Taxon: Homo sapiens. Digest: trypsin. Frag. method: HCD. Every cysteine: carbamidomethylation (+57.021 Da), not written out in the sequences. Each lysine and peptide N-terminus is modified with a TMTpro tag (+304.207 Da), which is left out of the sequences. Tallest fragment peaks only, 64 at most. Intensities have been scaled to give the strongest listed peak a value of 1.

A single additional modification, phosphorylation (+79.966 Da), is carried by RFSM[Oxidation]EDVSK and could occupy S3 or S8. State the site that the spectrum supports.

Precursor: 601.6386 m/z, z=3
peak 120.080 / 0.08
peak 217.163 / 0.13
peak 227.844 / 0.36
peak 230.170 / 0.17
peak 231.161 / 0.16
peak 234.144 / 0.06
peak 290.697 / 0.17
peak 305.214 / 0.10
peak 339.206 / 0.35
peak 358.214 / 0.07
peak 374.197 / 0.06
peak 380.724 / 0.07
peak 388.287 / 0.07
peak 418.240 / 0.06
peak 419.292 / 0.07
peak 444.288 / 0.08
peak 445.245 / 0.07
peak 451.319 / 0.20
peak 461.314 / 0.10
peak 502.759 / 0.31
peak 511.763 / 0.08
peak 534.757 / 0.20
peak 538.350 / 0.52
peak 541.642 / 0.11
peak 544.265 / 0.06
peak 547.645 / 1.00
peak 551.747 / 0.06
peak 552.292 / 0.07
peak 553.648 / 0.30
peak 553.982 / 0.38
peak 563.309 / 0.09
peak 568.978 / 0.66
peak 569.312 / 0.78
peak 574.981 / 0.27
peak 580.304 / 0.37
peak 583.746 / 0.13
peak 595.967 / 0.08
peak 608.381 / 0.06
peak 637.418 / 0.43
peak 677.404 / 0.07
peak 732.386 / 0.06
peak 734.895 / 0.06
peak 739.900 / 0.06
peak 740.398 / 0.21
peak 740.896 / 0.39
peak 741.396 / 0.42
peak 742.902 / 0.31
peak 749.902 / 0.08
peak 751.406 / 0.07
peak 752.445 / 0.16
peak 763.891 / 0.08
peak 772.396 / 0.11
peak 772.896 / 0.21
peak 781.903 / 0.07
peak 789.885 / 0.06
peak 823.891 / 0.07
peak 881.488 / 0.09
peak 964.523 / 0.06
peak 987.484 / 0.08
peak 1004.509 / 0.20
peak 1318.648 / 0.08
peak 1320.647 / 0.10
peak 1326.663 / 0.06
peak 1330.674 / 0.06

RFS[Phospho]M[Oxidation]EDVSK, modified at S3. S3, not S8, is consistent with y2 at 538.350, y3 at 637.418 and y4 at 752.445.

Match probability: 99%
Identified fragments:
569.312,precursor-H3PO4+++ isotope
568.978,precursor-H3PO4+++
538.350,y2
637.418,y3
580.304,precursor-CH4SO+++
339.206,b3-H3PO4++
451.319,y1
534.757,b6-H3PO4++
752.445,y4
231.161,b1++
583.746,b6++
305.214,whole tag
461.314,b1
881.488,y5
120.080,Imm-F
677.404,b3-H3PO4
964.523,y6-CH4SO
608.381,b2